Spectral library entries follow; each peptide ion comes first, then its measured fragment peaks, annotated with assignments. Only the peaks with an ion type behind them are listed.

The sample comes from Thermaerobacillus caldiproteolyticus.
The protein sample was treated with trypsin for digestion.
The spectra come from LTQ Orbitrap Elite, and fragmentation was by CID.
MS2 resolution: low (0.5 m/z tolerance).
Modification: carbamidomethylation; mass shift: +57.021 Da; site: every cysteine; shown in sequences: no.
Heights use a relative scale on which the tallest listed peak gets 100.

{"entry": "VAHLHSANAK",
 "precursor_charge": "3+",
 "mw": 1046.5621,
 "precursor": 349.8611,
 "peak_mz": [143.20,171.01,245.61,279.92,293.24,308.10,331.96,343.85,370.65,430.18,439.33,465.90,474.79,490.42,491.33,558.39],
 "h": [12,15,3,21,26,10,20,49,12,27,100,20,76,17,5,3],
 "label": ["a2","b2","y5++","b5++","y8+++","b3","y3","parent-H2O+++","y7++","y8-H2O++","y8++","y9-H2O++","y9++","y5","y5 isotope","b5"]}
How sure: 0.99

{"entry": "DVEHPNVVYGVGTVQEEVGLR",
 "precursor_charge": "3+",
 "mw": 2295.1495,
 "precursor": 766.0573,
 "peak_mz": [288.09,345.17,444.30,544.36,555.76,573.55,605.39,684.36,702.47,703.65,725.13,753.41,830.44,831.45,853.56,862.38,890.68,927.28,929.58,976.73,1005.39,1030.62,1061.50,1087.71,1088.65,1110.69,1209.58],
 "h": [11,29,12,9,23,17,18,20,37,15,100,10,83,34,14,12,13,23,19,95,34,9,41,23,10,23,13],
 "label": ["y2","y3","y4","y10++","b10++","y5","b11++","b13++ or y6-H2O","y6","y6 isotope","b14-H2O++","y14++","y7","y7 isotope","b16-H2O++","b16++ or a8","b8","b17++","y8","b18++","b19++","y9","b20++","y10","y10 isotope","b10","b11"]}
How sure: 0.99

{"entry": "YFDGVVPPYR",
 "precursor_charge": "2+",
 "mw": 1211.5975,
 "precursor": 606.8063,
 "peak_mz": [283.09,311.24,426.14,427.29,435.15,532.27,533.22,564.27,582.24,583.44,631.38,632.38,653.36,663.30,681.31,682.33,730.42,787.50,788.45,902.50,903.62],
 "h": [8,6,7,2,3,100,24,5,29,8,50,14,8,6,61,15,4,7,3,20,6],
 "label": ["a2","b2","b3","b3 isotope","y3","y4","y4 isotope","b5-H2O","b5","b5 isotope","y5","y5 isotope","a6","b6-H2O","b6","b6 isotope","y6","y7","y7 isotope","y8","y8 isotope"]}
How sure: 0.99